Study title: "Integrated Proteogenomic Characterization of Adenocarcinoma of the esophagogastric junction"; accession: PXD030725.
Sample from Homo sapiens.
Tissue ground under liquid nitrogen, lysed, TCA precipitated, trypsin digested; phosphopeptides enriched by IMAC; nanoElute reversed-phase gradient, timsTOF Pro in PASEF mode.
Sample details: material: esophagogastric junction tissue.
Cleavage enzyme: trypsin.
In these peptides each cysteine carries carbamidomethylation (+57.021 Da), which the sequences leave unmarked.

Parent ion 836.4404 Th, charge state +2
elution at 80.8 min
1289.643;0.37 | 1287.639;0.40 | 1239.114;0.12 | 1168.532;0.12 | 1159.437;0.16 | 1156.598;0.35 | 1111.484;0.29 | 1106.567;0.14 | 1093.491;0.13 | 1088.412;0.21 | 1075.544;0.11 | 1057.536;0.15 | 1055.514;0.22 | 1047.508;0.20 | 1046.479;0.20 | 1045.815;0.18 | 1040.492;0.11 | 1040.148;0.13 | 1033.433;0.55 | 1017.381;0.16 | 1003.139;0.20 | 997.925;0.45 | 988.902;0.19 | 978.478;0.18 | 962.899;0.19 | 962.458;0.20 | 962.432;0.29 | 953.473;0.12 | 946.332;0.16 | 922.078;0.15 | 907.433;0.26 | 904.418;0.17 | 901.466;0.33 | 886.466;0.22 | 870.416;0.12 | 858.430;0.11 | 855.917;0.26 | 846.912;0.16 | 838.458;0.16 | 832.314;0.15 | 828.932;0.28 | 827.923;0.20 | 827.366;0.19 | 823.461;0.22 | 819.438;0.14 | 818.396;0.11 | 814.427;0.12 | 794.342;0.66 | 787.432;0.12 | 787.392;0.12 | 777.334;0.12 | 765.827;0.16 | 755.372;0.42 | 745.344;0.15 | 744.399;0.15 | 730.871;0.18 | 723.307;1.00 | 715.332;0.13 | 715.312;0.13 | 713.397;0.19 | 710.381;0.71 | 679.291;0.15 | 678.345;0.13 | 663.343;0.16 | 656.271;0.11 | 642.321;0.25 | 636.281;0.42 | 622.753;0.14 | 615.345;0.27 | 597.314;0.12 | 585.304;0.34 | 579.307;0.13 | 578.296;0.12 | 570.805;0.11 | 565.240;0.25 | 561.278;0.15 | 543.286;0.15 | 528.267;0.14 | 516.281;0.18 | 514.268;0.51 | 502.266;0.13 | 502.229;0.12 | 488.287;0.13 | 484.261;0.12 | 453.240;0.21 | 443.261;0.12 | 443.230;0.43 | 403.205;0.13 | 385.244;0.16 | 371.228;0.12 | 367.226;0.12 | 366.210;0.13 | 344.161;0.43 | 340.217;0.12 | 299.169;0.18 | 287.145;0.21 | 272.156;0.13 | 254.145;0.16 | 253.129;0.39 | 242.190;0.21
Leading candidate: ISAIMVENTFLSIPH
Posterior probability: 0.99
PTMs: none; Chemical formula: C76H122N18O22S; Calculated mass: 1670.8702 Da; Precursor error: -2.4 ppm; Protein match: Protein ABHD13 (ABHD13, Q7L211); Position in protein: 210-224; Taxon: Homo sapiens; Order not fixed by the main ion series: I1-A3, P14-H15
Ions assigned: 1287.639 is y11, 253.129 is y2, 1289.643 is b12-17, 1156.598 is y10, 615.345 is b6, 453.240 is y4, 827.923 is precursor-17^2+, 713.397 is y6, 516.281 is b5, 385.244 is b4, 1057.536 is y9, 744.399 is b7, 1106.567 is b10, 488.287 is a5, 272.156 is b3, 366.210 is y3, 1040.492 is y9-17, 858.430 is b8